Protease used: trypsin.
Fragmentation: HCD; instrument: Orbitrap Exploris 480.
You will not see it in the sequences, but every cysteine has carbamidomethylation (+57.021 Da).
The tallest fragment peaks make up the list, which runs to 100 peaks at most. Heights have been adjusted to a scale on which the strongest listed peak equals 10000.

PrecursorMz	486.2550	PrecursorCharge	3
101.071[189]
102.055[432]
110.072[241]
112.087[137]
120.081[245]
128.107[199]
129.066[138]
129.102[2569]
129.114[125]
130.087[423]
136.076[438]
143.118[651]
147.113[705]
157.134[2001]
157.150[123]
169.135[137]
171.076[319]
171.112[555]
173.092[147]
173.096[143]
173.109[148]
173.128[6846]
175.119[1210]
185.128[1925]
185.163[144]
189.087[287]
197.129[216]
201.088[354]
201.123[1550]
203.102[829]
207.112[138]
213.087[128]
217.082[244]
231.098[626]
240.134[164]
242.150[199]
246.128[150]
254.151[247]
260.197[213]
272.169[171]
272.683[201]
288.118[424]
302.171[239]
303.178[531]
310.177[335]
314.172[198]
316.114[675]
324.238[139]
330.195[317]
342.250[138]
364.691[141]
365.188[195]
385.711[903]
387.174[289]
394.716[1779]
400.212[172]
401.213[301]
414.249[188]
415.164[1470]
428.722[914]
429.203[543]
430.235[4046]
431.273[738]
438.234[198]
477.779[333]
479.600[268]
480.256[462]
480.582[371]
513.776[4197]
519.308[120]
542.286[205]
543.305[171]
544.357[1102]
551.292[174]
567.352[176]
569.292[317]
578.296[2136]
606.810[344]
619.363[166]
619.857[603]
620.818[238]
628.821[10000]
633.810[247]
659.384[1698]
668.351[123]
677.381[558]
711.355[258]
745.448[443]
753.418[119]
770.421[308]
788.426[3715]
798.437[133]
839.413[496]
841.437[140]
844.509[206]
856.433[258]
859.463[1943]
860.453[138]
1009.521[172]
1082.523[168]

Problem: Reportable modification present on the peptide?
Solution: No, none.

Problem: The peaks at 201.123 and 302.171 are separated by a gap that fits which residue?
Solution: That is a gap of 101.048, so it matches threonine (T) (residue mass 101.048).

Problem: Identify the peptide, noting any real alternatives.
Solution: SITEGLGAGNRPER, probability 99%

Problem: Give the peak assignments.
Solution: 175.12: y1; 401.21: y3; 364.69: y6++; 400.21: y7++; 856.43: y8; 428.72: y8++; 513.78: y10++; 578.30: y11++; 628.82: y12++; 201.12: b2; 302.17: b3; 839.41: y8-NH3; 1009.52: y10-NH3; 569.29: y11-H2O++; 173.13: a2; 480.26: precursor-H2O+++; 480.58: precursor-NH3+++; 101.07: internal GA-CO; 129.07: internal GA; 143.12: internal GL-CO; 171.11: internal GL; 203.10: internal TE-CO; 213.09: internal TE-H2O; 231.10: internal TE; 242.15: internal LGA; 288.12: internal TEG; 102.06: immonium E; 112.09: immonium R-NH3; 129.11: immonium R

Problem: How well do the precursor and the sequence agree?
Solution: Calculated m/z 486.2549 implies an error of +0.1 ppm.

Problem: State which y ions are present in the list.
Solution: y1, y3, y6, y7, y8, y10, y11 and y12.

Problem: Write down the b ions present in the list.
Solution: b2 and b3.